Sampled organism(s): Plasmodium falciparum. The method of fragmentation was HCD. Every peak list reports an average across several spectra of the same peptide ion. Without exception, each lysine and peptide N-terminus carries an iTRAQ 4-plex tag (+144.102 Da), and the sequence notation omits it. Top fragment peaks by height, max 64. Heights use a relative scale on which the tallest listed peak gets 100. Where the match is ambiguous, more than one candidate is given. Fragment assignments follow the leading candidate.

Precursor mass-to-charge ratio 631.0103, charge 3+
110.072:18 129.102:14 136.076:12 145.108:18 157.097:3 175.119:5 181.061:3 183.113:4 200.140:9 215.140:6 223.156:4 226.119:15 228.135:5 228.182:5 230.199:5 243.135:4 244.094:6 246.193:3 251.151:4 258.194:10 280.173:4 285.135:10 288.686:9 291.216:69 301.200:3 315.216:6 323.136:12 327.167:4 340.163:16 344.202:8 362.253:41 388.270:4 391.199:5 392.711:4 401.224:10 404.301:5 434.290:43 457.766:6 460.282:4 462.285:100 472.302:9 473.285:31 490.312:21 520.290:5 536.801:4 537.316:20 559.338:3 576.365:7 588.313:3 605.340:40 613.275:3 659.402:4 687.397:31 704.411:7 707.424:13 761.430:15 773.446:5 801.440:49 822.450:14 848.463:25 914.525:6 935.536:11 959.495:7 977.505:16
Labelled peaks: 291.216 y1 +K, 362.253 y2 +A, 490.312 y3 +Q, 605.340 y4 +D, 704.411 y5 +V, 761.430 y6 +G, 848.463 y7 +S, 977.505 y8 +E, 258.194 b1 +L, 315.216 b2 +G, 462.285 b3 +F, 559.338 b4 +P, 687.397 b5 +Q, 801.440 b6 +N, 914.525 b7 +I, 472.302 y3-H2O, 473.285 y3-NH3, 588.313 y4-NH3, 959.495 y8-H2O, 230.199 a1, 434.290 a3, 659.402 a5, 773.446 a6, 129.102 internal GV-CO, 157.097 internal GV, 200.140 internal NI-CO, 215.140 internal IE-CO, 226.119 internal PQ, 228.135 internal NI, 243.135 internal IE, 244.094 internal DQ, 340.163 internal PQN, 145.108 intact tag
Assignment: LGFPQNIESGVDQAK
Assignment confidence: almost certain, 99%
Alternatives: none
Modified residues: only the fixed ones | Molecular formula: C78[13C]6H135N21[15N]2O26 | Calculated mass: 1890.0091 Da | Intensity explained: 74% | Bond coverage: 14 of 14